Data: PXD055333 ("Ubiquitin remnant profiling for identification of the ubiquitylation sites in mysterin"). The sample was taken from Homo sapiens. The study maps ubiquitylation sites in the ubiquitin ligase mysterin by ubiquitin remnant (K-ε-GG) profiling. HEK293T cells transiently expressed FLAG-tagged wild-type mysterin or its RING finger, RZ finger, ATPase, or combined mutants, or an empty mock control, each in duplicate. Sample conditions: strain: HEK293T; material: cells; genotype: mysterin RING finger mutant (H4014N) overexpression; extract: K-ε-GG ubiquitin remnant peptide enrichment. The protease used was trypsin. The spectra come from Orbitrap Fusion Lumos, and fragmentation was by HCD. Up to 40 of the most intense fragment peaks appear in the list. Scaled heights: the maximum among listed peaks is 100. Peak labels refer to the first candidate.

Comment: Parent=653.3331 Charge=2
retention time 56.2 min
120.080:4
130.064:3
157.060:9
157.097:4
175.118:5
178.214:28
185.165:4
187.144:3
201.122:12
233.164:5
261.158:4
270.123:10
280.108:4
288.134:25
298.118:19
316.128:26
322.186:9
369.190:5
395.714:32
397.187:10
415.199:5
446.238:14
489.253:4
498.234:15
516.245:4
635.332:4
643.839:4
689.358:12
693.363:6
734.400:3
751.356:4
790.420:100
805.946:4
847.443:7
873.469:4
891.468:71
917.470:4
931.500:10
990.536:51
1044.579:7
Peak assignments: 120.080 imm F | 175.118 y1 | 201.122 int VT | 288.134 a2 | 298.118 b2-H2O | 316.128 b2 | 322.186 y2 | 395.714 y5(2+) | 397.187 b3-H2O | 415.199 b3 | 446.238 y6(2+) | 498.234 b4-H2O | 516.245 b4 | 693.363 y4 | 790.420 y5 | 891.468 y6 | 990.536 y7
Shortlist:
- EWVTPK[GG]EFR | near certain
PTMs: a diglycine remnant of ubiquitin on K6
Molecular formula: C60H88N16O17
Error: +0.2 ppm
Backbone bonds with an ion: 6 of 8
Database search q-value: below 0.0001
Source protein: Poly [ADP-ribose] polymerase 1 (PARP1, P09874)
Residues: 332-340
Observed mass: 1304.652 Da
Order taken from the database: E1-W2, K6-E7